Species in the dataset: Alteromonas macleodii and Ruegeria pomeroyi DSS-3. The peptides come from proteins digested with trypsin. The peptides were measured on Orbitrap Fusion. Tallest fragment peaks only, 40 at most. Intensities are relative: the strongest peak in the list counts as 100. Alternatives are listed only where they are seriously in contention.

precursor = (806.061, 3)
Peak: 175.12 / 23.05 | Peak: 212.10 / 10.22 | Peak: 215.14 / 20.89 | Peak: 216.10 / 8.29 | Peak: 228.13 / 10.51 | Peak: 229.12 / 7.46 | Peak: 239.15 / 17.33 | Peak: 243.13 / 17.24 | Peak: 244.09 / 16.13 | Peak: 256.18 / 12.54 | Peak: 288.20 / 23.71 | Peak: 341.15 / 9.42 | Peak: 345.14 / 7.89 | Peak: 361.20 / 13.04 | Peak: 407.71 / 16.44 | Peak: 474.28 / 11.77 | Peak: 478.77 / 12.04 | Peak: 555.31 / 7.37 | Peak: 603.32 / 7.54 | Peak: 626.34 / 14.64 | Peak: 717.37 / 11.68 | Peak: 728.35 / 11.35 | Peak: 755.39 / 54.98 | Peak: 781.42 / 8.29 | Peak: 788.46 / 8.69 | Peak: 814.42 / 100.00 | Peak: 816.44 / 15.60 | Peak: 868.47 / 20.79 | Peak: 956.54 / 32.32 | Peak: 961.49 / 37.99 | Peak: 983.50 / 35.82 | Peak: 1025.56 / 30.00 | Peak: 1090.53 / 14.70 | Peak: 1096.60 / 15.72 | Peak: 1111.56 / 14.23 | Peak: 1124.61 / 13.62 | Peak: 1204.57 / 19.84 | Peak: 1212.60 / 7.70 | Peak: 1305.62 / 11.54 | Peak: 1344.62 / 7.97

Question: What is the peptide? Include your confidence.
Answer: VRPMAAEIDQTNEFPNELWR
Confidence: very high

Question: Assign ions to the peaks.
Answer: 814.42 -> y6 | 755.39 -> b7 | 961.49 -> y7 | 983.50 -> b9 | 175.12 -> y1 | 215.14 -> internal EI-CO | 868.47 -> b8 | 1204.57 -> y9 | 239.15 -> b2-NH3 | 243.13 -> internal EI | 407.71 -> y6 2+ | 244.09 -> internal DQ | 1090.53 -> y8 | 626.34 -> b6 | 1111.56 -> b10 | 361.20 -> y2 | 256.18 -> b2 | 474.28 -> y3 | 717.37 -> y5 | 1305.62 -> y10 | 728.35 -> b13 2+ | 212.10 -> internal PN | 341.15 -> internal PNE | 216.10 -> internal TN | 345.14 -> internal DQT | 1212.60 -> b11 | 603.32 -> y4 | 229.12 -> internal ID | 555.31 -> b5

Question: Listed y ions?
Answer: y1, y2, y3, y4, y5, y6, y7, y8, y9 and y10.

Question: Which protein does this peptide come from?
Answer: Isovaleryl-CoA dehydrogenase, mitochondrial (ivD, Q5LPQ5, Ruegeria pomeroyi), residues 29 to 48.

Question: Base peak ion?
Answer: Peak at m/z 814.42, assigned y6: the last 6 residues (PNELWR), charge 1+.